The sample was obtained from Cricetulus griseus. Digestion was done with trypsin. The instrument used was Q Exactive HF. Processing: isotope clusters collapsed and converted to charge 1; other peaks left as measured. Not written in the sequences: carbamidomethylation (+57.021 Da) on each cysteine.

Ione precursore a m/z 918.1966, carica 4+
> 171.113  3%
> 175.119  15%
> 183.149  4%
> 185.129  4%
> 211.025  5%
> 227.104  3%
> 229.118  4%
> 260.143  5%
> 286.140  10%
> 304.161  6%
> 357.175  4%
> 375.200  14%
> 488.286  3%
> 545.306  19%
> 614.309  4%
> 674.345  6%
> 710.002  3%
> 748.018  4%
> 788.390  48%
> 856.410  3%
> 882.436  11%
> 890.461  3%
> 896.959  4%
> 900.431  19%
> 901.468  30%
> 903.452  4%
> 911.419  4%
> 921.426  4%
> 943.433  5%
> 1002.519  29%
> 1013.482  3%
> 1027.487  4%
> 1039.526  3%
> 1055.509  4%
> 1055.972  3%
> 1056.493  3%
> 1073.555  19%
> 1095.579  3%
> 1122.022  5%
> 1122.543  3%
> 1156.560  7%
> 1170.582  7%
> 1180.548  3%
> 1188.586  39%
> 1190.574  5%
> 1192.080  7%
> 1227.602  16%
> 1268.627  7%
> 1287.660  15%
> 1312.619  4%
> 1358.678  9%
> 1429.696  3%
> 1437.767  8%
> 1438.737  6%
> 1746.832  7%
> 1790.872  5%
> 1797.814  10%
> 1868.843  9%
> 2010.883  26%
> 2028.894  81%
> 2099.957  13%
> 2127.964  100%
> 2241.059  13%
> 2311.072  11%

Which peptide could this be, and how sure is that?
MKPEFEGAAEVLHGDADSSGVLAAVDATINEGLAER
Conf.: 99%

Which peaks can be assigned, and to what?
2127.964 b21
2028.894 b20
788.390 y7
1188.586 y11
901.468 y8
1002.519 y9
2010.883 b20-H2O
1073.555 y10
545.306 y5
1287.660 y12
175.119 y1
375.200 y3
2241.059 b22
1797.814 b17
286.140 internal AVD
1358.678 y13
1156.560 b23^2
1192.080 b24^2
1170.582 y11-H2O
674.345 y6
304.161 y2
260.143 b2
943.433 b9-H2O
357.175 internal INE
185.129 internal LA
229.118 internal EV
227.104 internal PE
710.002 b21^3
488.286 y4
1055.972 b21-NH3^2
171.113 internal AV